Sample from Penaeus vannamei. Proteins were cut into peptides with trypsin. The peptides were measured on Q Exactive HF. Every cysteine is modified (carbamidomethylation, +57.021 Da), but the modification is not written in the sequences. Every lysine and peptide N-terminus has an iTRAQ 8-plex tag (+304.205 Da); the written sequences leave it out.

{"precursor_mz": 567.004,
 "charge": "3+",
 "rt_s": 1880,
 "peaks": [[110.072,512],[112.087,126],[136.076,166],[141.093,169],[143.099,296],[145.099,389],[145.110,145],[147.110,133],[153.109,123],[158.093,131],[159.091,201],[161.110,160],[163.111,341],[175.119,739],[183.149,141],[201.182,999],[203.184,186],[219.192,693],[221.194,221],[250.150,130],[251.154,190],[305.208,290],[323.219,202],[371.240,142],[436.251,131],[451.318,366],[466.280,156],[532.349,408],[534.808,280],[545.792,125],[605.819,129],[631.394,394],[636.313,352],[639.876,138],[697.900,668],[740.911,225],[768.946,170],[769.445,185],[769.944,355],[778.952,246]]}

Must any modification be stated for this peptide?
No modification to report.

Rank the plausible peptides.
SEDKPIVFR (prob. 0.99)

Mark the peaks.
112.087 = immonium R-NH3, 158.093 = y1-NH3, 175.119 = y1, 532.349 = y6^2, 534.808 = b4^2, 631.394 = y5, 636.313 = b3, 639.876 = b6^2

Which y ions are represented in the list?
y1, y5 and y6.